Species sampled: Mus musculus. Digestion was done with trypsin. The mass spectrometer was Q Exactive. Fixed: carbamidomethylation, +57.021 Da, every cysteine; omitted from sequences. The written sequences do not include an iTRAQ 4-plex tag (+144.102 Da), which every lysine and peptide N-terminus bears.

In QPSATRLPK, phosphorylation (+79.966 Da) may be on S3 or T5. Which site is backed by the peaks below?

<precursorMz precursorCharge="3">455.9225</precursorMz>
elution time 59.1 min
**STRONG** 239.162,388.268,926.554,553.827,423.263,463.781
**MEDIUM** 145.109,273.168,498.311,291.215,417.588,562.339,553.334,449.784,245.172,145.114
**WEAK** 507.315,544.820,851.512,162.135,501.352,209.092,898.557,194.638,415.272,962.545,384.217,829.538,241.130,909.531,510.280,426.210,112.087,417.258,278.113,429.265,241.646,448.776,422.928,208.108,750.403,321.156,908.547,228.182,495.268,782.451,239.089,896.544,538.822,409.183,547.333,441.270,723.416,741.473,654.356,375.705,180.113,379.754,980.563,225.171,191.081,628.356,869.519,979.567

Looking at y5 2+ at 379.754, y6 2+ at 415.272 and y6 at 829.538, the match is with S3, not with T5. The peptide is QPS(+79.97)ATRLPK, with the modification on S3.

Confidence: almost certain
Explained peaks:
291.215  y1
388.268  y2
194.638  y2 2+
501.352  y3
379.754  y5 2+
829.538  y6
415.272  y6 2+
273.168  b1
741.473  y5-NH3
898.557  y7-H3PO4
449.784  y7-H3PO4 2+
498.311  y8-H3PO4 2+
510.280  b4-H3PO4
384.217  b6-H3PO4 2+
245.172  a1
423.263  p-H3PO4 3+
112.087  imm. R-NH3
145.109  intact tag